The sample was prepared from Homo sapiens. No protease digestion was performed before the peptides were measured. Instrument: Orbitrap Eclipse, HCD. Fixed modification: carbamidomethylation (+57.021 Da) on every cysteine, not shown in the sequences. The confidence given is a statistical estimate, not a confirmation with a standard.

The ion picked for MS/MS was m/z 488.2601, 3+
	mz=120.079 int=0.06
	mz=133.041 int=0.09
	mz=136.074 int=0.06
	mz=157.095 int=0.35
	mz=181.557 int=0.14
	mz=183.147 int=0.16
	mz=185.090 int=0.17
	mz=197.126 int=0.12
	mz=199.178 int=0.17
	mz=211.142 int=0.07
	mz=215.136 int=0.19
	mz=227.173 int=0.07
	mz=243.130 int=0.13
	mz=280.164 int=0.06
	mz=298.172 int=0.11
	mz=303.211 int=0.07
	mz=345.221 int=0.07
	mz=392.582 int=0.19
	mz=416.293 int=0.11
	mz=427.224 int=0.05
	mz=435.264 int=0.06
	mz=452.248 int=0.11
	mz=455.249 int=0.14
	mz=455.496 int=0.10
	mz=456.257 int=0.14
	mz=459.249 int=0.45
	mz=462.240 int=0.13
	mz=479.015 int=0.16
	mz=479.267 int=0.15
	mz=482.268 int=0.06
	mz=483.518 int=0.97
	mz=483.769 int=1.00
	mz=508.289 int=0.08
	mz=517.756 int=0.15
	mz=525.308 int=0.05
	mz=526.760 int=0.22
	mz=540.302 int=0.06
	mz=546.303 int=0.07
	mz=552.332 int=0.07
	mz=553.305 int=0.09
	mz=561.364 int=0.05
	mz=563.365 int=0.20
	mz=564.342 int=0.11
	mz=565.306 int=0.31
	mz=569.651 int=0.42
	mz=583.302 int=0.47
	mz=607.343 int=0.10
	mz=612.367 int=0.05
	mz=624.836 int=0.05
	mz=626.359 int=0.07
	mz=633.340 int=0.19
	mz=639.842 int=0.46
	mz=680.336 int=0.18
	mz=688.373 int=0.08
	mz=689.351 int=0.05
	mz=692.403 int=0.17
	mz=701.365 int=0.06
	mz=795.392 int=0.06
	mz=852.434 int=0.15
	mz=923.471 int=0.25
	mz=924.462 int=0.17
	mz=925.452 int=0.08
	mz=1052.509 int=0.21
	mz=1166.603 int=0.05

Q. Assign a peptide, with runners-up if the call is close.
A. SPLLEACEFLRK
Chance of being right: 0.99
Could also be: n/a

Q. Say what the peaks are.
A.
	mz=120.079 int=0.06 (Imm-F)
	mz=133.041 int=0.09 (Imm-C(cam))
	mz=136.074 int=0.06 (none)
	mz=157.095 int=0.35 (a2)
	mz=181.557 int=0.14 (none)
	mz=183.147 int=0.16 (none)
	mz=185.090 int=0.17 (b2)
	mz=197.126 int=0.12 (none)
	mz=199.178 int=0.17 (none)
	mz=211.142 int=0.07 (none)
	mz=215.136 int=0.19 (none)
	mz=227.173 int=0.07 (none)
	mz=243.130 int=0.13 (none)
	mz=280.164 int=0.06 (b3-H2O)
	mz=298.172 int=0.11 (b3)
	mz=303.211 int=0.07 (y2)
	mz=345.221 int=0.07 (none)
	mz=392.582 int=0.19 (none)
	mz=416.293 int=0.11 (y3)
	mz=427.224 int=0.05 (none)
	mz=435.264 int=0.06 (none)
	mz=452.248 int=0.11 (none)
	mz=455.249 int=0.14 (none)
	mz=455.496 int=0.10 (none)
	mz=456.257 int=0.14 (none)
	mz=459.249 int=0.45 (y11(3+))
	mz=462.240 int=0.13 (y7(2+))
	mz=479.015 int=0.16 (none)
	mz=479.267 int=0.15 (none)
	mz=482.268 int=0.06 (none)
	mz=483.518 int=0.97 (none)
	mz=483.769 int=1.00 (none)
	mz=508.289 int=0.08 (none)
	mz=517.756 int=0.15 (y8-H2O(2+))
	mz=525.308 int=0.05 (none)
	mz=526.760 int=0.22 (y8(2+))
	mz=540.302 int=0.06 (b5)
	mz=546.303 int=0.07 (int(EFLR))
	mz=552.332 int=0.07 (none)
	mz=553.305 int=0.09 (none)
	mz=561.364 int=0.05 (none)
	mz=563.365 int=0.20 (y4)
	mz=564.342 int=0.11 (none)
	mz=565.306 int=0.31 (none)
	mz=569.651 int=0.42 (none)
	mz=583.302 int=0.47 (y9(2+))
	mz=607.343 int=0.10 (none)
	mz=612.367 int=0.05 (none)
	mz=624.836 int=0.05 (none)
	mz=626.359 int=0.07 (none)
	mz=633.340 int=0.19 (none)
	mz=639.842 int=0.46 (y10(2+))
	mz=680.336 int=0.18 (none)
	mz=688.373 int=0.08 (y11(2+))
	mz=689.351 int=0.05 (none)
	mz=692.403 int=0.17 (y5)
	mz=701.365 int=0.06 (none)
	mz=795.392 int=0.06 (none)
	mz=852.434 int=0.15 (y6)
	mz=923.471 int=0.25 (y7)
	mz=924.462 int=0.17 (none)
	mz=925.452 int=0.08 (none)
	mz=1052.509 int=0.21 (y8)
	mz=1166.603 int=0.05 (none)